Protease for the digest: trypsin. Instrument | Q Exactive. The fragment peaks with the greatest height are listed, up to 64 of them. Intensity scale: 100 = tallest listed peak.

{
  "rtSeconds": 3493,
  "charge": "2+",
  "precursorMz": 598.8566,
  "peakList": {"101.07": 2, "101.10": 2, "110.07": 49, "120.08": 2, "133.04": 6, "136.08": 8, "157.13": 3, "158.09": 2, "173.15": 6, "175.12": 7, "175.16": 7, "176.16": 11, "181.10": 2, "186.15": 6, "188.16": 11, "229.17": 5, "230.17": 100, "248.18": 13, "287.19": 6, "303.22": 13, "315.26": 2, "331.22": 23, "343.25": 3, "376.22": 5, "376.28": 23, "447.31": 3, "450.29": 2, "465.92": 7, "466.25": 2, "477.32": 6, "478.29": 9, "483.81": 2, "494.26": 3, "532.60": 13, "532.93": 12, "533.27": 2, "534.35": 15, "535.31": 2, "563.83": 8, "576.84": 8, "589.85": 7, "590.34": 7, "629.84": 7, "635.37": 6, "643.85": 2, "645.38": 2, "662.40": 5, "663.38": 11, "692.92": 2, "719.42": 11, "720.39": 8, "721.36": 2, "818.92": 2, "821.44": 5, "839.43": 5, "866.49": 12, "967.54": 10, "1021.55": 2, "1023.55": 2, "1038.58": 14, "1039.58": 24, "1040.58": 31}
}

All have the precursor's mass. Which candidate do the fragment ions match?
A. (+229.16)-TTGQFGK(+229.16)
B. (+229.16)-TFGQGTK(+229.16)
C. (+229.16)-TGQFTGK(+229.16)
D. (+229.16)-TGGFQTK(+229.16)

Chosen: B ((+229.16)-TFGQGTK(+229.16)). Totals of matched b and y ions: 4 for A, 12 for B, 6 for C and 6 for D.

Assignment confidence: near certain
Assignments: 376.28 [y1], 477.32 [y2], 534.35 [y3], 662.40 [y4], 719.42 [y5], 866.49 [y6], 331.22 [b1], 478.29 [b2], 535.31 [b3], 663.38 [b4], 720.39 [b5], 821.44 [b6], 645.38 [y4-17], 303.22 [a1], 450.29 [a2], 635.37 [a4], 589.85 [precursor-18^2+], 590.34 [precursor-17^2+], 101.07 [immonium Q], 120.08 [immonium F], 230.17 [tag ion]